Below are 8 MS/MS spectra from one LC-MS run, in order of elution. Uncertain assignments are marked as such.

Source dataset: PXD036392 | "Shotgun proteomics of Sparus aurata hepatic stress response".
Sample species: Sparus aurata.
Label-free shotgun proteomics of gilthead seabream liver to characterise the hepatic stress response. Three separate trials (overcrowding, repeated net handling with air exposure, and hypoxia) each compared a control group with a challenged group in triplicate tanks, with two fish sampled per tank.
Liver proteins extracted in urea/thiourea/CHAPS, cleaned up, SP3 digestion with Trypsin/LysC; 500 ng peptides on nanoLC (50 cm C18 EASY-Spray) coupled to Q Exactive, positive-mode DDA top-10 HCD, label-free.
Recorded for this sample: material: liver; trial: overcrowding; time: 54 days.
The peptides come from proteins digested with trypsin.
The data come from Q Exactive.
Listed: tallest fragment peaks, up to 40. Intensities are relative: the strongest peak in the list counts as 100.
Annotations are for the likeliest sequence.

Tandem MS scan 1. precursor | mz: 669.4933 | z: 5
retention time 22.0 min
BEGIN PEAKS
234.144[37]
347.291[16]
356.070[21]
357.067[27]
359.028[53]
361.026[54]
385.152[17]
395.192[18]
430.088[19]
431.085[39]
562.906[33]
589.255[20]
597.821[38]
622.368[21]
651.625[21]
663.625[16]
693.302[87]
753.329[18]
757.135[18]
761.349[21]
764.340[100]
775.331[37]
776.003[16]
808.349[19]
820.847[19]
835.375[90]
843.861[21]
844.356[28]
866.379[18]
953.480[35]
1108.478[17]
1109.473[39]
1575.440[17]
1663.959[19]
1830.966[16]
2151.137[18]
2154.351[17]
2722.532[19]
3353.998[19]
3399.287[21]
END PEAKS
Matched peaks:
234.144,y2+ +SK
693.302,y6+
764.340,y7+ +A
835.375,y8+ +A
808.349,b14++
843.861,b15++ +A
562.906,b15+++
775.331,b21+++
820.847,y16-NH3++
395.192,internal-PPAE
844.356,b15++ 13C
Possible peptides: {"TPSSSSTTYHEHYHAPPAEQDNAAASQEDSK": "tentative, 60%"}

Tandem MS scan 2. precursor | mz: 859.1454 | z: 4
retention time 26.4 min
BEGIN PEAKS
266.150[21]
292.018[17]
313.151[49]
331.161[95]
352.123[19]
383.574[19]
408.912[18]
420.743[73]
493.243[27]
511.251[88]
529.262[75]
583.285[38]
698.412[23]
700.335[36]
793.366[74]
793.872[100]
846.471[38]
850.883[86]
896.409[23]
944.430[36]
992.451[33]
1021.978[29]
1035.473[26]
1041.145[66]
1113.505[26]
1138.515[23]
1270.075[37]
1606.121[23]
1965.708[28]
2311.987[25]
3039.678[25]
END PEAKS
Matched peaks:
420.743,y7++
700.335,y13++
793.366,y15++ +GE
850.883,y16++ +D
992.451,y19++ +PSV
1113.505,y22++ +GQG
1270.075,y25++ +PTD
1041.145,y31+++
313.151,b3+ +SPQ
944.430,b20-H2O++
583.285,internal-PGDQGK
793.872,y15++ 13C
Possible peptides: {"SPQPGDQGKPTDGQGPSVDGEGSGENDGVRPQQR": "tentative, 60%"}

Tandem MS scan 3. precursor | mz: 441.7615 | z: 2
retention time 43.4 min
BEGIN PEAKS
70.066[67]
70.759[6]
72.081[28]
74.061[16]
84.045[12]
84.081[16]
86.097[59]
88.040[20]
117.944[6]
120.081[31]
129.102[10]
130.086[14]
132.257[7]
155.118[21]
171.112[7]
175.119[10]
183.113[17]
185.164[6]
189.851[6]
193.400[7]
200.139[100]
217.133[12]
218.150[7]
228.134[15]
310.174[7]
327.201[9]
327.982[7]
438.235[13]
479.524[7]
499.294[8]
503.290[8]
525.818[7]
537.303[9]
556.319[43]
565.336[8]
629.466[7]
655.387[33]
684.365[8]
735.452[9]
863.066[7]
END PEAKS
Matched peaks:
175.119,y1+ +R
499.294,y4+ +PNL
556.319,y5+ +G
655.387,y6+ +V
228.134,b2+ +NL
327.201,b3+ +V
310.174,b3-NH3+
200.139,a2+
70.066,imm. P
72.081,imm. V
86.097,imm. L/I
Possible peptides: {"NLVGPNLR": "confident, 98%"}
Mass error: +0.2 ppm | Intensity explained: 55% | Bond coverage: 4 of 7

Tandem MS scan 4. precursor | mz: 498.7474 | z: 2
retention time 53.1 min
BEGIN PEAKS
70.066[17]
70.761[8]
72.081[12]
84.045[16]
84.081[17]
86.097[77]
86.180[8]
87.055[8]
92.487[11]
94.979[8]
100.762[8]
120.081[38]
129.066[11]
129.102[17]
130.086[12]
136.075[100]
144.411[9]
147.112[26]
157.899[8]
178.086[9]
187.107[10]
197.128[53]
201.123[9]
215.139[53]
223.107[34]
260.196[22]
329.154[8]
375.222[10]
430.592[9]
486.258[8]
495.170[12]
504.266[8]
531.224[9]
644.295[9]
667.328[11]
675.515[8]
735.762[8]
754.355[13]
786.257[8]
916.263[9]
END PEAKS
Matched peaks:
147.112,y1+ +K
260.196,y2+ +L
375.222,y3+ +D
504.266,y4+ +E
667.328,y5+ +Y
754.355,y6+ +S
129.102,y1-H2O+
130.086,y1-NH3+
486.258,y4-H2O+
215.139,a2+
201.123,internal-IS
495.170,internal-SYED
84.045,imm. E-H2O
84.081,imm. K-NH3
86.097,imm. L/I
136.075,imm. Y
Possible peptides: {"EISYEDLK": "confident, 99%"}
Mass error: -0.9 ppm | Intensity explained: 56% | Bond coverage: 6 of 7

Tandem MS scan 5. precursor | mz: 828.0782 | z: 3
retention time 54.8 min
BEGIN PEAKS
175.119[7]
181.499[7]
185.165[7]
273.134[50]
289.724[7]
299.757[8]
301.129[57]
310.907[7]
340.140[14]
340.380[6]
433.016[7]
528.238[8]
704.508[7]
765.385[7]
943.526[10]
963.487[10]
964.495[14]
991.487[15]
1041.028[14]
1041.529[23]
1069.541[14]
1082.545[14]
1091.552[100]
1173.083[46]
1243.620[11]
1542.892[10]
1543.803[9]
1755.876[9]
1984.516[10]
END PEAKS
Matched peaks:
175.119,y1+ +R
963.487,y8+
991.487,y17++
1041.028,y18++ +V
1091.552,y19++ +T
1173.083,y20++ +Y
301.129,b2+ +HY
1082.545,y19-H2O++
273.134,a2+
1041.529,y18++ 13C
Possible peptides: {"HYTVTTTTVTREEPNTEFVTR": "fairly confident, 90%"}
Mass error: -0.3 ppm | Intensity explained: 66% | Bond coverage: 6 of 20

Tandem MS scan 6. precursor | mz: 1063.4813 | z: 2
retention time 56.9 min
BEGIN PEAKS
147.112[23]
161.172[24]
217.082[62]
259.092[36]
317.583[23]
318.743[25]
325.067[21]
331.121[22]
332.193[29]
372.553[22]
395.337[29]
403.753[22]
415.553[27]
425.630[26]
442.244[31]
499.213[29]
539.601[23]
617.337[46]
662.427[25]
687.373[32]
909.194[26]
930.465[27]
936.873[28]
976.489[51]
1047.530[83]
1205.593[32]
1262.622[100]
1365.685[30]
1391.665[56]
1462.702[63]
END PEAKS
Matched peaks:
147.112,y1+ +K
976.489,y9+
1047.530,y10+ +A
1205.593,y12+ +SA
1262.622,y13+ +G
1391.665,y14+ +E
1462.702,y15+ +A
217.082,b2+ +SE
331.121,internal-DNT
Possible peptides: {"SEMSQTAEGSAAGSDNTELLK": "fairly confident, 90%"}
Mass error: -0.0 ppm | Intensity explained: 46% | Bond coverage: 8 of 20

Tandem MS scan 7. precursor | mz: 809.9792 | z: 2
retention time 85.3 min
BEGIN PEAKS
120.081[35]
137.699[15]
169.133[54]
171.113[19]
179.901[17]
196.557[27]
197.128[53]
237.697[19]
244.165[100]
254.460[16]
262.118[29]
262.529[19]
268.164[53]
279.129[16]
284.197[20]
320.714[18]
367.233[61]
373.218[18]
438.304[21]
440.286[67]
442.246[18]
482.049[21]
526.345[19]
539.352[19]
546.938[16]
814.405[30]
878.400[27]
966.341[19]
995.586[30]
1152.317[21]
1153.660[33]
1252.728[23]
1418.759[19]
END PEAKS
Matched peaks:
244.165,y2+ +PK
440.286,y4+ +PV
539.352,y5+ +V
995.586,y10+
1153.660,y12+ +SA
1252.728,y13+ +V
197.128,b2+ +VP
367.233,b4+ +VA
169.133,a2+
171.113,internal-VA
268.164,internal-PVA
Possible peptides: {"VPVAVSATAANVVPVPK": "fairly confident, 85%"}
Mass error: -1.0 ppm | Intensity explained: 53% | Bond coverage: 7 of 16

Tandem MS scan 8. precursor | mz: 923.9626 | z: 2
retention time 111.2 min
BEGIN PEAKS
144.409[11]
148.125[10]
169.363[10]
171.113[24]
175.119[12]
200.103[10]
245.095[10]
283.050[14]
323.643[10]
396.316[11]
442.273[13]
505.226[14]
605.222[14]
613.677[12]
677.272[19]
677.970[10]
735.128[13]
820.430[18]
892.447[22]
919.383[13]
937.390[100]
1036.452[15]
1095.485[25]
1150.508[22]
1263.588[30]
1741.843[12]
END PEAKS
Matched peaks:
505.226,y5+
677.272,y7+ +GD
937.390,y9+ +PY
1036.452,y10+ +V
1150.508,y11+ +N
1263.588,y12+ +L
171.113,b2+ +GL
919.383,y9-H2O+
200.103,internal-AQ
605.222,internal-PYGDGD
Possible peptides: {"GLAQTLLNVPYGDGDGEK": "fairly confident, 90%"}
Mass error: -0.1 ppm | Intensity explained: 55% | Bond coverage: 7 of 17